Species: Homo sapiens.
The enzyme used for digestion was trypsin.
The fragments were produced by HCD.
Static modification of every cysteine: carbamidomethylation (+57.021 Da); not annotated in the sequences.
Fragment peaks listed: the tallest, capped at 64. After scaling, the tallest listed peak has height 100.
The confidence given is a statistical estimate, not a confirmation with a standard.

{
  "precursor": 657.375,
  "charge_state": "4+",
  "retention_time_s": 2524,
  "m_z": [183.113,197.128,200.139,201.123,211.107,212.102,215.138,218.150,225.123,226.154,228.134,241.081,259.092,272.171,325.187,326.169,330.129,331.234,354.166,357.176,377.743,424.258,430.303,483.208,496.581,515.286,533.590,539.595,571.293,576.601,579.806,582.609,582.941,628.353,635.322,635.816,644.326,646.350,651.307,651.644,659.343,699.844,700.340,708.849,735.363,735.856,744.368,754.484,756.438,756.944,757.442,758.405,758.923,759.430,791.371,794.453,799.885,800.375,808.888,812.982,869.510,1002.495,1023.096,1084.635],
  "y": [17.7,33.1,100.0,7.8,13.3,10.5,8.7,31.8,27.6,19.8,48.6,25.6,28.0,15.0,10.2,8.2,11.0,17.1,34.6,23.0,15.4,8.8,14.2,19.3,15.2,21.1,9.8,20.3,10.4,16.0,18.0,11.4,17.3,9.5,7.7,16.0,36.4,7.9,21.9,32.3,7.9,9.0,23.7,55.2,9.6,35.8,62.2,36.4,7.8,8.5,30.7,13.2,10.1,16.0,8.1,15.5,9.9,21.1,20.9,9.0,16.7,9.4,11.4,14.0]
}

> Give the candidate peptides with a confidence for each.
NLEPKYKELGEKLSKDPNIVIAK
Probability correct: 99%

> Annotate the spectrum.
{"a2": 200.139, "b2": 228.134, "y7": 754.484, "y2": 218.150, "y20 3+": 757.442, "b3": 357.176, "y3": 331.234, "y8": 869.510, "y7 2+": 377.743, "y4": 430.303, "y10": 1084.635, "b2-NH3": 211.107, "y18 2+": 1023.096, "int(PNI)": 325.187, "y15 2+": 812.982, "int(PNIV)": 424.258, "y14 2+ isotope": 756.944, "y14 2+": 756.438, "y2-NH3": 201.123}